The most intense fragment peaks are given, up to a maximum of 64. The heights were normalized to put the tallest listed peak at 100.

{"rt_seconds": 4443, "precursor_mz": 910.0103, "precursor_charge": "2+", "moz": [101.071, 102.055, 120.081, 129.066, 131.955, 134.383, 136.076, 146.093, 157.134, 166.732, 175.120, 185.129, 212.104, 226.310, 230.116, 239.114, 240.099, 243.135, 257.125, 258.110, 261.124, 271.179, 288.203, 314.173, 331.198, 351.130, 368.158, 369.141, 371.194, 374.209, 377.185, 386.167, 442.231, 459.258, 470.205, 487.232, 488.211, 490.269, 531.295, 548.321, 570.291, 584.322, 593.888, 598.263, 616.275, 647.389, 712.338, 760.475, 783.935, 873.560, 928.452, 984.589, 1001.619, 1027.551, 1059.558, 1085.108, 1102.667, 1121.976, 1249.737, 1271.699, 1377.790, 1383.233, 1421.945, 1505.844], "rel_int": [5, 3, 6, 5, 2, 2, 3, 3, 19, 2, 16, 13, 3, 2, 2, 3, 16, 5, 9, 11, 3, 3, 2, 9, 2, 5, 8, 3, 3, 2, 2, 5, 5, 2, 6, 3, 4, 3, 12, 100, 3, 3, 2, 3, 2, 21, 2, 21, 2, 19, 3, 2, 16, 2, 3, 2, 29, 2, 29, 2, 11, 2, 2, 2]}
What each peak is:
* 175.120 = y1 +R
* 288.203 = y2 +L
* 548.321 = y4 +PY
* 647.389 = y5 +V
* 760.475 = y6 +L
* 873.560 = y7 +L
* 1001.619 = y8 +Q
* 1102.667 = y9 +T
* 1249.737 = y10 +F
* 1377.790 = y11 +Q
* 1505.844 = y12 +Q
* 185.129 = b2 +AL
* 314.173 = b3 +E
* 442.231 = b4 +Q
* 570.291 = b5 +Q
* 1059.558 = b9
* 1271.699 = b11 +LV
* 271.179 = y2-NH3
* 531.295 = y4-NH3
* 984.589 = y8-NH3
* 928.452 = b8-H2O
* 157.134 = a2
* 212.104 = internal TQ-H2O
* 230.116 = internal TQ
* 240.099 = internal EQ-H2O
* 243.135 = internal LE
* 257.125 = internal QQ
* 258.110 = internal EQ
* 261.124 = internal PY
* 368.158 = internal EQQ-H2O
* 371.194 = internal LEQ
* 374.209 = internal PYL
* 377.185 = internal QFT
* 386.167 = internal EQQ
* 490.269 = internal FTQL
* 101.071 = imm Q
* 102.055 = imm E
* 120.081 = imm F
* 136.076 = imm Y
Best candidate: ALEQQFTQLLVPYLR (prob. 0.99)
Calculated mass: 1818.0040 Da; Mass error: +1.1 ppm; From protein: Interphotoreceptor matrix proteoglycan 1 (IMPG1, Q17R60); Residues: 600-614; Protein's organism: Homo sapiens; Precursor neutral mass: 1818.006 Da; Residues the ladder does not order: A1-L2, P12-Y13

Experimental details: Source species: Homo sapiens. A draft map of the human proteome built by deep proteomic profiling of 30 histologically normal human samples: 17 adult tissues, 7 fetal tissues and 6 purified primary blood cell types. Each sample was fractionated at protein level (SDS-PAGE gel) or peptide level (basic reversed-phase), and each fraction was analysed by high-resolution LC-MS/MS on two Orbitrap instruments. Sample details: clinical group: histologically normal; time: adult; material: retina; extract: SDS-PAGE gel protein fractionation; method: gel fractionation, LTQ Orbitrap Velos; fraction: 02. Protein digestion was performed with trypsin. How were the ions fragmented? By HCD.